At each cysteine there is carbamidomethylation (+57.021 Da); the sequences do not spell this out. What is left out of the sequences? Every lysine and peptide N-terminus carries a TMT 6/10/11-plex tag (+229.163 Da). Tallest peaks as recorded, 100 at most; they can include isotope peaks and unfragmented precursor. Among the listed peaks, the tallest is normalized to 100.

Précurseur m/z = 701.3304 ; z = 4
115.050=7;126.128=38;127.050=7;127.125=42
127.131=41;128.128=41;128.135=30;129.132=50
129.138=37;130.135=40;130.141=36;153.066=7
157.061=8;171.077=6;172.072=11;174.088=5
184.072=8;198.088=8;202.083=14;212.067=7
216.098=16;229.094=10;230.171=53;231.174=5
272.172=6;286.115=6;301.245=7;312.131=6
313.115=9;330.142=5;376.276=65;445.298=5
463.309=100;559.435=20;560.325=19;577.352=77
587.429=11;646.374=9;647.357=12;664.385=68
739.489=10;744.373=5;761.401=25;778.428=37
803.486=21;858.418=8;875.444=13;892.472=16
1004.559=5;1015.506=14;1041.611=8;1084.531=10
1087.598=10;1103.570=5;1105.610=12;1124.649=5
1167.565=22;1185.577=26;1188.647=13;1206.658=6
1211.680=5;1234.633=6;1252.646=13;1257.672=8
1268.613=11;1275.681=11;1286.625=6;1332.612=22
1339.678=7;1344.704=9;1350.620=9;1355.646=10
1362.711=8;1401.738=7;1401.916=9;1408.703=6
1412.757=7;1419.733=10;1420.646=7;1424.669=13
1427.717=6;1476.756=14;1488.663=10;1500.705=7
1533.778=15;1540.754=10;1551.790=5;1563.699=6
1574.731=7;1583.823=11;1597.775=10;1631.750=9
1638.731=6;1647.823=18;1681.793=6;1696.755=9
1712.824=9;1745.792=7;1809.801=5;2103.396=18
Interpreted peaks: 376.28 [y(1)+ +K], 463.31 [y(2)+ +S], 577.35 [y(3)+ +N], 664.39 [y(4)+ +S], 778.43 [y(5)+ +N], 892.47 [y(6)+ +N], 587.43 [b(1)+ +K], 1015.51 [b(5)+], 1350.62 [b(8)+ +STM[+15.9949]], 1638.73 [b(12)+], 1809.80 [b(14)+ +GN], 445.30 [y(2)-H2O+], 560.33 [y(3)-NH3+], 646.37 [y(4)-H2O+], 647.36 [y(4)-NH3+], 761.40 [y(5)-NH3+], 875.44 [y(6)-NH3+], 803.49 [b(3)-H3PO4+], 1004.56 [b(6)-H3PO4+], 1084.53 [b(6)-H2O+], 1105.61 [b(7)-H3PO4+], 1185.58 [b(7)-H2O+], 1252.65 [b(8)-H3PO4+], 1286.63 [b(8)-CH4SO+], 1332.61 [b(8)-H2O+], 1339.68 [b(9)-H3PO4+], 1563.70 [b(11)-H2O+], 1540.75 [b(12)-H3PO4+], 1574.73 [b(12)-CH4SO+], 1597.78 [b(13)-H3PO4+], 1631.75 [b(13)-CH4SO+], 1745.79 [b(14)-CH4SO+], 559.44 [a(1)+], 115.05 [int GG], 172.07 [int GN], 174.09 [int NS-CO], 184.07 [int NS-H2O], 198.09 [int NT-H2O], 202.08 [int NS], 216.10 [int NT], 229.09 [int NN], 286.12 [int GGGN], 312.13 [int NTN-H2O], 330.14 [int NTN], 230.17 [cleaved tag], 126.13 [reporter ion], 127.13 [reporter ion], 127.13 [reporter ion], 128.13 [reporter ion], 128.14 [reporter ion], 129.13 [reporter ion], 129.14 [reporter ion], 130.14 [reporter ion], 130.14 [reporter ion], 231.17 [cleaved tag M+1]
Possible sequences:
1. KM[+15.9949]S[+79.9663]GGSTM[+15.9949]SSGGGNTNNSNSK (prob. 85%)
2. KM[+15.9949]SGGS[+79.9663]TM[+15.9949]SSGGGNTNNSNSK (prob. 10%)
Modified residues: oxidation on M2, phosphorylation on S3 and oxidation on M8 | Precursor mass error: -0.2 ppm | Explained intensity: 75% | Backbone bonds with an ion: 11 of 20 | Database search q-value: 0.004 | Protein match: LIM domain-binding protein 1 (LDB1, Q86U70) | Species: Homo sapiens | Measured neutral mass: 2801.292 Da | Residues whose order the peaks leave open: M2-G5, S6-M8, S9-G12, G13-N14

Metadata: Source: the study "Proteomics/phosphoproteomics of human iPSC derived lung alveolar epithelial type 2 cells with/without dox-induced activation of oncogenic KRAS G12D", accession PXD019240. The sample is from Homo sapiens. Sample conditions: strain: iPSC line with NKX2-1 GFP and SFTPC tdTomato reporters; material: iPSC-derived alveolar epithelial type 2 cells; genotype: doxycycline-inducible KRAS G12D in AAVS1; extract: phosphopeptide enrichment; tmt mix: doxycycline vs vehicle. Peptides were produced with trypsin as the protease. Acquisition instrument: Q Exactive HF-X. The software merged each recognised isotope cluster into one peak at charge 1.